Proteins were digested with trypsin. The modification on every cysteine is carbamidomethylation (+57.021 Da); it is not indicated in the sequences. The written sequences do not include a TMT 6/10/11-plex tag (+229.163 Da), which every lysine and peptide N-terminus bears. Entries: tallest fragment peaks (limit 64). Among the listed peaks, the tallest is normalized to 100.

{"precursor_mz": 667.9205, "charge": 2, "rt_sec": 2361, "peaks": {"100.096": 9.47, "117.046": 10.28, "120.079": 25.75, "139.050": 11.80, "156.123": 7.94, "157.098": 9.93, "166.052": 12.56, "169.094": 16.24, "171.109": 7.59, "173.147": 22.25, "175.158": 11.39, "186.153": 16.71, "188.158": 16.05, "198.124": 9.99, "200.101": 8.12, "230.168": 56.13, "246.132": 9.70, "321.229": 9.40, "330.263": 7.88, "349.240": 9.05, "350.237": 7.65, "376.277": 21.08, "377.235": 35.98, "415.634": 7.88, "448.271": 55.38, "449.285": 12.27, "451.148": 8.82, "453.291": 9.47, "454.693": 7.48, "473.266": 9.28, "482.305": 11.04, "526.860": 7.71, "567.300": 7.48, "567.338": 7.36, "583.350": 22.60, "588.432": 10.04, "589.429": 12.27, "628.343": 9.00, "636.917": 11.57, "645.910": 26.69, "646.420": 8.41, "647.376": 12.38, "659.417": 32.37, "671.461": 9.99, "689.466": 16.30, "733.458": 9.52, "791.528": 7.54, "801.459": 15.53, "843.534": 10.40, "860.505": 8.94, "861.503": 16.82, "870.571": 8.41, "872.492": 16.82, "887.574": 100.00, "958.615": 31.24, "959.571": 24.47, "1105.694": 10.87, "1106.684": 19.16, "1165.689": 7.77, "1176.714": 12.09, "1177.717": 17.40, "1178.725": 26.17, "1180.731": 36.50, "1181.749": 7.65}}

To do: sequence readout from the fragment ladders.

Converting the precursor at m/z 667.9205 (2+) to neutral mass gives 1333.826 Da.

Stepping through the y ions from the C-terminus, beginning from water plus a proton (19.018):
y1 376.277: +357.259 = K(+229.16)
y3 588.432: +212.155 = possibly L/I + V (order not shown)
y4 689.466: +101.034 = T
y6 887.574: +198.108 = possibly P + T (order not shown)
y7 958.615: +71.041 = A
Subtracting the last y ion from MH+: 376.22 = F with the terminal +229.16

The b ladder begins at 1.007 (a proton) and is read from the N-terminus:
b1 377.235: +376.228 = F with the terminal +229.16
b2 448.271: +71.036 = A
b 860.505: +412.234 = a gap, not read here
b 959.571: +99.066 = V
Going from the last b ion to the whole peptide (MH+ minus water): 357.25 = K(+229.16)

b 860.505 plus y 588.432 differs from the neutral mass plus two protons by 113.10 = L/I

Partial sequence: FA<gap 198.108>TLVK. Leu and Ile weigh the same, so both are written L.

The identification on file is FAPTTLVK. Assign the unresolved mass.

Gap 198.108 -> PT (198.100)
Whole peptide: calculated 1333.838 Da, measured 1333.826.

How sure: high, 98%
Peak annotations: 120.079: imm. F, 230.168: whole tag, 349.240: a1, 376.277: y1, 377.235: b1, 448.271: b2, 588.432: y3, 659.417: precursor-NH3 2+, 671.461: y4-H2O, 689.466: y4, 860.505: b6, 887.574: y6, 958.615: y7, 959.571: b7